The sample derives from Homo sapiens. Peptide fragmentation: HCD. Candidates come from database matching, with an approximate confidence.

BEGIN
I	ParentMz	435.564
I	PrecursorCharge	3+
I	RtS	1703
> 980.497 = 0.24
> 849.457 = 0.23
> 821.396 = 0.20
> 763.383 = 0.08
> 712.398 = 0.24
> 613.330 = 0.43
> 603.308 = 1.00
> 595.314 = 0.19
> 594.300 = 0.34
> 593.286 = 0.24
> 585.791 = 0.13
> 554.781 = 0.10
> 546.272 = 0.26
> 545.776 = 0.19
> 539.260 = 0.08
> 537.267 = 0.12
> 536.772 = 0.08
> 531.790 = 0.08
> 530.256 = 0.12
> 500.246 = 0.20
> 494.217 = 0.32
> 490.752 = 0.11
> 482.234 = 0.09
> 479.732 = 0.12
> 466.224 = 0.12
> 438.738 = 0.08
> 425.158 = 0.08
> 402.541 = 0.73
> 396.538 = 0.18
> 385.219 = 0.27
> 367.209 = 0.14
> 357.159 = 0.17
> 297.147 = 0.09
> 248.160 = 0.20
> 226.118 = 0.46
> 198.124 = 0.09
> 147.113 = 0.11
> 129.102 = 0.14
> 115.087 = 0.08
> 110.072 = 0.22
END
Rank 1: VPQMHVIDHTK 99%
Chemical formula: C57H93N17O16S
Share of listed intensity explained: 81%
Source protein: Glutamine amidotransferase-like class 1 domain-containing protein 3, mitochondrial (GATD3, P0DPI2)
Taxon: Homo sapiens
Order taken from the database: none
Fragment assignments:
- y1, 147.113
- y2, 248.160
- y3, 385.219
- y4, 500.246
- y5, 613.330
- y6, 712.398
- y7, 849.457
- y8, 980.497
- y8^2, 490.752
- y9^2, 554.781
- y10^2, 603.308
- y10^3, 402.541
- b5, 593.286
- b5^2, 297.147
- y1-H2O, 129.102
- y3-H2O, 367.209
- y4-H2O, 482.234
- y5-H2O, 595.314
- y9-H2O^2, 545.776
- y9-NH3^2, 546.272
- y10-H2O^2, 594.300
- int(PQ-CO), 198.124
- int(PQ), 226.118
- int(PQM), 357.159
- int(PQMH), 494.217
- Imm-H, 110.072